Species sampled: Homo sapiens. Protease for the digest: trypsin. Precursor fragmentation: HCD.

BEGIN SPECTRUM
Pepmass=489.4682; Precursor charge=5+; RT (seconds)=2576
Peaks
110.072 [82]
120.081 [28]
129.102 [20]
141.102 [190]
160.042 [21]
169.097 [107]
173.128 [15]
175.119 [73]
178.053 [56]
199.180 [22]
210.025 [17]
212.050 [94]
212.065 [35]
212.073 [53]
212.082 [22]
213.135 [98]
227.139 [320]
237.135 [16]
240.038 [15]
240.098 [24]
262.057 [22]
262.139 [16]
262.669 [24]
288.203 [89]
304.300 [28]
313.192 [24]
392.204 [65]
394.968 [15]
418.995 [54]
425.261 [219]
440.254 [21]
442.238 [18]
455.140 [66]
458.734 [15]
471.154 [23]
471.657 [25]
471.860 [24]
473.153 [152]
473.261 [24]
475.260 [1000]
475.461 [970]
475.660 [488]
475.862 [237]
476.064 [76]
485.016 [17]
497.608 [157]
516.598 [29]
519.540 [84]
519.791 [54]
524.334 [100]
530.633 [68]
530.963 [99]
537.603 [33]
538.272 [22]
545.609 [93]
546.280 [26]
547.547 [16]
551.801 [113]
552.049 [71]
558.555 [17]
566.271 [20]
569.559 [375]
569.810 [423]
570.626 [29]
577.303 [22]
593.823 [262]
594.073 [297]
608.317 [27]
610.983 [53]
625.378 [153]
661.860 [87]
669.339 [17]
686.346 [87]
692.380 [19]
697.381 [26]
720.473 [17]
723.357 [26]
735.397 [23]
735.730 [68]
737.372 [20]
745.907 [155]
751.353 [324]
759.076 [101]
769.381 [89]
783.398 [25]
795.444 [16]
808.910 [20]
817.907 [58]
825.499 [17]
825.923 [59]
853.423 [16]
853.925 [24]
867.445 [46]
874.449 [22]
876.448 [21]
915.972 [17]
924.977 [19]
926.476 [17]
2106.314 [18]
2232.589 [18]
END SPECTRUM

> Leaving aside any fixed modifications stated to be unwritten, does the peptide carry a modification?
No, there is none to report.

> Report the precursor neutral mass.
The neutral mass is 2442.305 Da, from (m/z − 1.00728) × 5.

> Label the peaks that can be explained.
  175.119 y1 +R
  288.203 y2 +I
  425.261 y3 +H
  213.135 y3^2
  524.334 y4 +V
  262.669 y4^2
  625.378 y5 +T
  313.192 y5^2
  825.499 y7 +SI
  661.860 y11^2
  697.381 y12^2 +A
  745.907 y13^2 +P
  497.608 y13^3
  795.444 y14^2 +V
  530.633 y14^3
  692.380 y18^3
  735.397 y19^3 +E
  759.076 y20^3 +A
  475.260 y21^5 +P
  169.097 b2 +AP
  853.423 b16^2
  608.317 b6-18
  141.102 a2
  110.072 H immonium
  475.461 y21^5 13C
  475.660 y21^5 13C2
  475.862 y21^5 13C3
  530.963 y14^3 13C
  853.925 b16^2 13C

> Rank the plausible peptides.
APAETRLDVPAPREDSITVHIR (high)